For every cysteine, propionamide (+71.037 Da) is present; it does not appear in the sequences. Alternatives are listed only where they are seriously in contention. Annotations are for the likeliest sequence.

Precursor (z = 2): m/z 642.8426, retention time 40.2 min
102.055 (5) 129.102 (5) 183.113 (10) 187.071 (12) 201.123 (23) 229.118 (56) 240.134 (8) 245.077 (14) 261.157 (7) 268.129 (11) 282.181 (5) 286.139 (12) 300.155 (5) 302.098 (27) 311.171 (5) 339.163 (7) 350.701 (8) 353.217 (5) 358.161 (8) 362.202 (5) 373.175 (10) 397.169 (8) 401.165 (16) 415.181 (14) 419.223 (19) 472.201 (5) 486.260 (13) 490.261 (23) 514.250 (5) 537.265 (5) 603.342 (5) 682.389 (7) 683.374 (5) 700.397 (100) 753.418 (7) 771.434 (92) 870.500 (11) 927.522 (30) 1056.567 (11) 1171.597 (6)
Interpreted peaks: 261.157 is y2 +NK, 362.202 is y3 +T, 419.223 is y4 +G, 490.261 is y5 +A, 603.342 is y6 +L, 700.397 is y7 +P, 350.701 is y7^2+, 771.434 is y8 +A, 870.500 is y9 +V, 927.522 is y10 +G, 1056.567 is y11 +Q[Deamidated], 1171.597 is y12 +D, 229.118 is b2 +LD, 358.161 is b3 +Q[Deamidated], 415.181 is b4 +G, 514.250 is b5 +V, 129.102 is y1-18, 682.389 is y7-18, 683.374 is y7-17, 753.418 is y8-18, 397.169 is b4-18, 201.123 is a2, 187.071 is internal-Q[Deamidated]G, 245.077 is internal-DQ[Deamidated], 282.181 is internal-APL, 286.139 is internal-Q[Deamidated]GV, 302.098 is internal-DQ[Deamidated]G, 353.217 is internal-APLA, 401.165 is internal-DQ[Deamidated]GV
Best candidate: LDQ[Deamidated]GVAPLAGTNK (prob. 0.99)
Modifications: deamidation on Q3
Elemental formula: C55H93N15O20
Calculated monoisotopic mass: 1283.6721 Da
Precursor error: -1.2 ppm
Bonds covered: 11 of 12
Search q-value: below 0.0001
Protein match: Fructose-bisphosphate aldolase B (ALDOB, Q3T0S5)
Position in protein: 109-121
Species: Bos taurus
Observed mass: 1283.671 Da
Residues whose order the peaks leave open: N12-K13

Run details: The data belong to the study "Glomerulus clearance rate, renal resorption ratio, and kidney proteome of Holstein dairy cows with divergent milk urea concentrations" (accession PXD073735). Sample origin: Bos taurus. Experimental condition: strain: German Holstein; material: kidney cortex and medulla; medium: total mixed ration, 15% crude protein. The proteins underwent trypsin digestion. Spectra from Q Exactive HF.